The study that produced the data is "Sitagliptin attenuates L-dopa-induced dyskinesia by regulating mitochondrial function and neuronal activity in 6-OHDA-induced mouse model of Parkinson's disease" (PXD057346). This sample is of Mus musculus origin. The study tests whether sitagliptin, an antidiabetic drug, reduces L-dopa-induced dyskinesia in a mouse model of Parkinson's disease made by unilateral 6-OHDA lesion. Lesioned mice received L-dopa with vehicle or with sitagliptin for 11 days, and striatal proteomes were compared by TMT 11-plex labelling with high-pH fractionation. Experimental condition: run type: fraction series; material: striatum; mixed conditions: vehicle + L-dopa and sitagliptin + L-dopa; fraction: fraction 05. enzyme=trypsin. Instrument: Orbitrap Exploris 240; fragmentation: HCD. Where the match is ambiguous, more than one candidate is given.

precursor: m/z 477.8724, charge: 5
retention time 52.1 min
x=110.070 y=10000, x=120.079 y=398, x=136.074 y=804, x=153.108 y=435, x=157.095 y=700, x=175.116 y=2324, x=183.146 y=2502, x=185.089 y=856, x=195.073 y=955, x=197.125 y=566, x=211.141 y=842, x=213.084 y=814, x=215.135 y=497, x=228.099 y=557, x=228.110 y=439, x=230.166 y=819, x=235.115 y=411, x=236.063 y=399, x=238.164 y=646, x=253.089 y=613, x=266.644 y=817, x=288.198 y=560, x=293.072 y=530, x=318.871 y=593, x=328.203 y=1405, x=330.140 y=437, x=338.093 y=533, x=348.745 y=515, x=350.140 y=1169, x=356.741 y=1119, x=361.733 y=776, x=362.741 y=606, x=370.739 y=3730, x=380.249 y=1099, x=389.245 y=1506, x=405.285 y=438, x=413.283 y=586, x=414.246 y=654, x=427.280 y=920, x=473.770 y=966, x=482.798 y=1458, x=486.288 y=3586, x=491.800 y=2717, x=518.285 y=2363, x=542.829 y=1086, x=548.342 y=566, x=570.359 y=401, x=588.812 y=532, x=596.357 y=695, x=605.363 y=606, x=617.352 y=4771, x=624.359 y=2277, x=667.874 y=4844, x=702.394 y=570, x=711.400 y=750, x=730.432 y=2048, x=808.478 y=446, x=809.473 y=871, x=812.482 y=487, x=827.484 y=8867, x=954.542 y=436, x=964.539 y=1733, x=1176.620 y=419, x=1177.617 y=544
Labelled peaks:
* 110.070 = immonium H
* 175.116 = y1
* 183.146 = internal PI-28
* 185.089 = internal PD-28
* 197.125 = internal TL-18
* 211.141 = internal PI
* 213.084 = internal PD
* 215.135 = internal TL
* 230.166 = tag ion
* 235.115 = internal HP
* 253.089 = internal DH
* 288.198 = y2
* 328.203 = b4^3+
* 350.140 = internal PDH
* 361.733 = b2-18^2+
* 370.739 = b2^2+
* 389.245 = y3
* 414.246 = y7^2+
* 427.280 = b3^2+
* 473.770 = y8-18^2+
* 482.798 = b4-18^2+
* 491.800 = b4^2+
* 518.285 = y4
* 548.342 = b5^2+
* 588.812 = y10^2+
* 596.357 = b6-18^2+
* 605.363 = b6^2+
* 617.352 = y5
* 702.394 = b8-18^2+
* 711.400 = b8^2+
* 730.432 = y6
* 809.473 = y7-18
* 827.484 = y7
* 964.539 = y8
* 1176.620 = y10
* 1177.617 = y10 isotope
Hits:
* [TMT6plex]-K[TMT6plex]H[Oxidation]LEINPDHPIVETLR	leaning
Precursor neutral mass: 2384.326 Da